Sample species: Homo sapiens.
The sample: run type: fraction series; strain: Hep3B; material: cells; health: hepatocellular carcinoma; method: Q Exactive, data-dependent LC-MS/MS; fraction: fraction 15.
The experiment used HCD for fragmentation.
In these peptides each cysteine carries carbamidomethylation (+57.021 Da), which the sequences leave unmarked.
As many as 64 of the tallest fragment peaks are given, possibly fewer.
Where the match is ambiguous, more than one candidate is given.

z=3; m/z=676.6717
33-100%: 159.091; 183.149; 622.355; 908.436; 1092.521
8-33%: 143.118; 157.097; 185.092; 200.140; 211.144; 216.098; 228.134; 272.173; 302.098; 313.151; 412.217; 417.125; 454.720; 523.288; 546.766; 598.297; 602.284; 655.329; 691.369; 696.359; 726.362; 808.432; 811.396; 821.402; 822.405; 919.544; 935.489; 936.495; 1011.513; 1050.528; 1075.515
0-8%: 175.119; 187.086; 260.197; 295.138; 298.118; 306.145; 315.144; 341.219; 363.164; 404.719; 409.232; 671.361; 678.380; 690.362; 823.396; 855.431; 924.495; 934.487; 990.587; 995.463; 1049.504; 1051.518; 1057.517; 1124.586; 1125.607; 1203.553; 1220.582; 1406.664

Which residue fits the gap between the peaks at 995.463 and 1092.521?
Taking the difference yields 97.058, in agreement with proline (P), residue mass 97.053.

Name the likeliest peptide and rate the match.
PLPSQVWQPSPDTWHPR (0.99)

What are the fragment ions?
- internal PS-CO, 157.097
- Imm-W, 159.091
- y1, 175.119
- a2, 183.149
- internal PS, 185.092
- internal QV-CO, 200.140
- b2, 211.144
- internal SQ, 216.098
- internal QV, 228.134
- y2, 272.173
- internal PSQ-H2O, 295.138
- internal PSQ, 313.151
- internal WQ, 315.144
- y3, 409.232
- internal PSQV, 412.217
- y7^2+, 454.720
- b5, 523.288
- y9^2+, 546.766
- internal PSQVW, 598.297
- y10-NH3^2+, 602.284
- b6, 622.355
- y5, 696.359
- internal PSQVWQ, 726.362
- b7, 808.432
- y6, 811.396
- y7, 908.436
- b8, 936.495
- y8, 995.463
- y9-NH3, 1075.515
- y9, 1092.521
- y10-NH3, 1203.553
- y10, 1220.582
- y11, 1406.664

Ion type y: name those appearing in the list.
y1, y2, y3, y5, y6, y7, y8, y9, y10 and y11.